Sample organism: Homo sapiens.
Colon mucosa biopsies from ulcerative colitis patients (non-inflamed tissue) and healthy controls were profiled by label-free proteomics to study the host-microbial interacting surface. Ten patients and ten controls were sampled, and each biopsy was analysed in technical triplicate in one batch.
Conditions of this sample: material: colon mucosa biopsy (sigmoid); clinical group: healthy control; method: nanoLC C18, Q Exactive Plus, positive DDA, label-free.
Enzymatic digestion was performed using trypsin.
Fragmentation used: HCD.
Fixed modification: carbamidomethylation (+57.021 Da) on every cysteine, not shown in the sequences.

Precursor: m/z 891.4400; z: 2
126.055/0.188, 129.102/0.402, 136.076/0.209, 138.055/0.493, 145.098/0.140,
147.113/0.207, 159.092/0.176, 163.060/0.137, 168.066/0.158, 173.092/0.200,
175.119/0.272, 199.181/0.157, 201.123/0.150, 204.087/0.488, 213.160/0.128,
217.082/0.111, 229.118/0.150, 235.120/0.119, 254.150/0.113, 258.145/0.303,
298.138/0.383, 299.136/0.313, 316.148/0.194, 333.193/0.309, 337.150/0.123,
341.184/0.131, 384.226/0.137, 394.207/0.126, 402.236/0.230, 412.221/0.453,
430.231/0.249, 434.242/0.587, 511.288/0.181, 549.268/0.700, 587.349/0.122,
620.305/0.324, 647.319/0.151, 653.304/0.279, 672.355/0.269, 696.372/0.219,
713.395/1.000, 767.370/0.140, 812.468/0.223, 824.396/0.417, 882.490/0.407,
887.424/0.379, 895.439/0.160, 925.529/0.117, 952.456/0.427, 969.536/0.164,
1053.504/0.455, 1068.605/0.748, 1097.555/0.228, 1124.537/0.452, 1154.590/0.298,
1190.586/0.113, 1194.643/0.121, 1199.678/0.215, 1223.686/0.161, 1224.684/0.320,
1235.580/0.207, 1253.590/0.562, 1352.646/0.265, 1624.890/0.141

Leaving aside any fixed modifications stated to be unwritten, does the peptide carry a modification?
Yes: deamidation on N15.

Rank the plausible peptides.
TASGLVEATGAGFAN[Deamidated]TWK, probability 0.99

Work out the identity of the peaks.
147.113 y1+, 333.193 y2+, 434.242 y3+, 549.268 y4+, 620.305 y5+, 767.370 y6+, 824.396 y7+, 895.439 y8+, 952.456 y9+, 1053.504 y10+, 1124.537 y11+, 1253.590 y12+, 1352.646 y13+, 173.092 b2+, 430.231 b5+, 129.102 y1-H2O+, 1235.580 y12-H2O+, 299.136 b4-H2O+, 412.221 b5-H2O+, 511.288 b6-H2O+, 145.098 a2+, 402.236 a5+, 258.145 internal SGL, 159.092 imm W

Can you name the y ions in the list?
y1, y2, y3, y4, y5, y6, y7, y8, y9, y10, y11, y12 and y13.

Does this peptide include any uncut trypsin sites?
No.

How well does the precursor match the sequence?
By calculation the m/z is 891.4389, which means an error of +1.3 ppm.